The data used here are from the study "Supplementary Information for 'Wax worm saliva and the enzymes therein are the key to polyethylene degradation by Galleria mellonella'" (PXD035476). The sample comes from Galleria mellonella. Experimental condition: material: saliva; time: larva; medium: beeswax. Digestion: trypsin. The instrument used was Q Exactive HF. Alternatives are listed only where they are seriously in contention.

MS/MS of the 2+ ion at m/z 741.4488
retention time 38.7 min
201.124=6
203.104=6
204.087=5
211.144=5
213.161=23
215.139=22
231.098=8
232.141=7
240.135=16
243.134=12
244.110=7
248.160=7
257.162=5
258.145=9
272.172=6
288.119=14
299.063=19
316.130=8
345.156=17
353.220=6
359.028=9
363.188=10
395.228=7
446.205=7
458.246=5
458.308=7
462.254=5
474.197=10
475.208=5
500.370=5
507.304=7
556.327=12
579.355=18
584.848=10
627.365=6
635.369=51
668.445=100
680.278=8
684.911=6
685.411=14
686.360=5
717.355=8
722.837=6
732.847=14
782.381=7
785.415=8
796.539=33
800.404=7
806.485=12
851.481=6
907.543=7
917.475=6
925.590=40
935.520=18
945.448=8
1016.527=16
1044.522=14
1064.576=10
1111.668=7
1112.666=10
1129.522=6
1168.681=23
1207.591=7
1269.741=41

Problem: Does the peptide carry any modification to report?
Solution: No, nothing to report.

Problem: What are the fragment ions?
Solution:
232.141  y2 +GR
458.308  y4 +II
668.445  y6 +PI
796.539  y7 +K
925.590  y8 +E
1111.668  y9 +W
556.327  y9^2
1168.681  y10 +G
584.848  y10^2
1269.741  y11 +T
635.369  y11^2
684.911  y12^2 +V
213.161  b2 +LV
686.360  b6
353.220  b4-H2O
201.124  internal VT
211.144  internal PI
240.135  internal EK-H2O
244.110  internal GW
258.145  internal EK
316.130  internal WE
345.156  internal TGW
474.197  internal TGWE

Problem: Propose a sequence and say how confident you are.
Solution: LVTGWEKPIIIGR [near certain, 99%]

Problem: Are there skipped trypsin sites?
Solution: No site was missed.

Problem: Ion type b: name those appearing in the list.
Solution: b2 and b6.

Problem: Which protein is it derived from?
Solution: Isocitrate dehydrogenase [NADP] (LOC113517270, A0A6J1WXJ4), residues 119 to 131 (not unique: other genes encoding it, 1).